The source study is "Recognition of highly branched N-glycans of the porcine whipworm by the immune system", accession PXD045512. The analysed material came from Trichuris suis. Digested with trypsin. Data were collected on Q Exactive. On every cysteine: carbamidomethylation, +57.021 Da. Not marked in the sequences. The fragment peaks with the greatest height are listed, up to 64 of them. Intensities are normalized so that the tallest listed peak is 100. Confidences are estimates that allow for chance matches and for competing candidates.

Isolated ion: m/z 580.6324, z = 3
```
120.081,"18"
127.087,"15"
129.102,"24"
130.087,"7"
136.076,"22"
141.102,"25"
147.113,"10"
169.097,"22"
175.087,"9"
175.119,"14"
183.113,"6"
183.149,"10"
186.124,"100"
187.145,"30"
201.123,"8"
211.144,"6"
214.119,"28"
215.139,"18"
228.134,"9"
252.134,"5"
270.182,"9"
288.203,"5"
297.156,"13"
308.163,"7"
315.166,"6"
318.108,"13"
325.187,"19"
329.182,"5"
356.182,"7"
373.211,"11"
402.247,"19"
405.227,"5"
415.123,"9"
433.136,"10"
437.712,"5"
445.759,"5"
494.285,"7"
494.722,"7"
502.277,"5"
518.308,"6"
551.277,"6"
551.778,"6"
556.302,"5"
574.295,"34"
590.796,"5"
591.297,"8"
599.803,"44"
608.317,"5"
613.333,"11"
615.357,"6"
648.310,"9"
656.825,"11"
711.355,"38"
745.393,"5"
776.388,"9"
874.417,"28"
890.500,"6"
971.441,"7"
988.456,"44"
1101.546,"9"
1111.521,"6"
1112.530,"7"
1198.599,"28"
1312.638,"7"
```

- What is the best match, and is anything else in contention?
  * NVTLNPLNYHGDNIR [99%]

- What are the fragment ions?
  a2 186.124
y10++ 599.803
y8 988.456
y6 711.355
y5 574.295
int TL-CO 187.145
y10 1198.599
y7 874.417
b2 214.119
imm(Y) 136.076
int LNP 325.187
y3 402.247
int TL 215.139
y1 175.119
b3-H2O 297.156
y11++ 656.825
int PL-CO 183.149
y9 1101.546
int LN 228.134
y11-NH3++ 648.310
int VT 201.123
y6++ 356.182
y8-NH3 971.441
y11 1312.638
int PL 211.144
y9++ isotope 551.778
int VT-H2O 183.113
y9++ 551.277
b3 315.166
y7++ 437.712
y10-H2O++ 590.796
y2 288.203
int TLN 329.182